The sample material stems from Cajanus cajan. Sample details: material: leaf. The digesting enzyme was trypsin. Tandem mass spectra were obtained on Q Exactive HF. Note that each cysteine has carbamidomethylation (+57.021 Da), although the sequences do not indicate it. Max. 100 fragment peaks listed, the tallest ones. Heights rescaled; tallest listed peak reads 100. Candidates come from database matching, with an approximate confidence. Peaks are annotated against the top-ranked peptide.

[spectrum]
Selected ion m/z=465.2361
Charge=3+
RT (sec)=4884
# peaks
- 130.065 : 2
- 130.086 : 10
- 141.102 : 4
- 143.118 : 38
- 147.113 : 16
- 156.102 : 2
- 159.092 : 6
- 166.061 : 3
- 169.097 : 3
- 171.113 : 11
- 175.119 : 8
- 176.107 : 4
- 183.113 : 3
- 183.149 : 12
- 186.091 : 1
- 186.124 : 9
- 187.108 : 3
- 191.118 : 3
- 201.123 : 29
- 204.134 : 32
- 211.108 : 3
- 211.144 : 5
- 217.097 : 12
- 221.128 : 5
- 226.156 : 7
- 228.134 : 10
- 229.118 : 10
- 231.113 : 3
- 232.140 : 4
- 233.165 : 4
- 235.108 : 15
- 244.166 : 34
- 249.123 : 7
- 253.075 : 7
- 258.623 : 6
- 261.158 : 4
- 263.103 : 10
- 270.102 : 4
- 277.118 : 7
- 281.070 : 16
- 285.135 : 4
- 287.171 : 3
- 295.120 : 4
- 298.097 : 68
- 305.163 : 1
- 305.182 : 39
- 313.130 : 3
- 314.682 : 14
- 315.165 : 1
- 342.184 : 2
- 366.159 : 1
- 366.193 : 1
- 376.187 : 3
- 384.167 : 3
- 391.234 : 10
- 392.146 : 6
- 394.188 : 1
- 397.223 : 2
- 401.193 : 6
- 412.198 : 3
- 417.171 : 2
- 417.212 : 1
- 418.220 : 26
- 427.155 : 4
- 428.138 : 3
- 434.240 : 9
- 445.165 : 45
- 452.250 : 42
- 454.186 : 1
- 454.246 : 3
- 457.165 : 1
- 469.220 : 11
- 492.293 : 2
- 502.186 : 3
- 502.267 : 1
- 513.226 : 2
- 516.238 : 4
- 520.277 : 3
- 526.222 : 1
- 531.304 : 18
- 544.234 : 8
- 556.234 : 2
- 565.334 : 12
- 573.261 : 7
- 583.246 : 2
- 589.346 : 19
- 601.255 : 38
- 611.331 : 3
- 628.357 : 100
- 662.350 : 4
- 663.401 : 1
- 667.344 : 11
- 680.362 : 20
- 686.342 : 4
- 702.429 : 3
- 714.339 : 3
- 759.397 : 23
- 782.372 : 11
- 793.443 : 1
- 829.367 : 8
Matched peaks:
- 147.113: y1
- 204.134: y2
- 305.182: y3
- 452.250: y4
- 565.334: y5
- 680.362: y6
- 793.443: y7
- 397.223: y7^2
- 298.097: b2
- 445.165: b3
- 544.234: b4
- 601.255: b5
- 714.339: b6
- 829.367: b7
- 130.086: y1-17
- 186.124: y2-18
- 187.108: y2-17
- 287.171: y3-18
- 434.240: y4-18
- 662.350: y6-18
- 427.155: b3-18
- 526.222: b4-18
- 583.246: b5-18
- 270.102: a2
- 417.171: a3
- 516.238: a4
- 573.261: a5
- 686.342: a6
- 376.187: DIF internal
First choice: CHFVGIDIFTGK (confidence 0.99)
Modifications: only the fixed ones; Chemical formula: C64H96N16O17S; Calculated monoisotopic mass: 1392.6860 Da; Error: +0.3 ppm; Intensity explained: 40%; Bonds covered: 10 of 11; Protein match: Eukaryotic translation initiation factor 5A (KK1_018520, A0A151TA75); Species: Cajanus cajan
Probable second peptide in the scan: GIMPLWGR, 2+, precursor 465.26. Ions: b2 171.113, y1 175.119, y2 232.140, y3 418.220, y4 531.304, y5 628.357, y6 759.397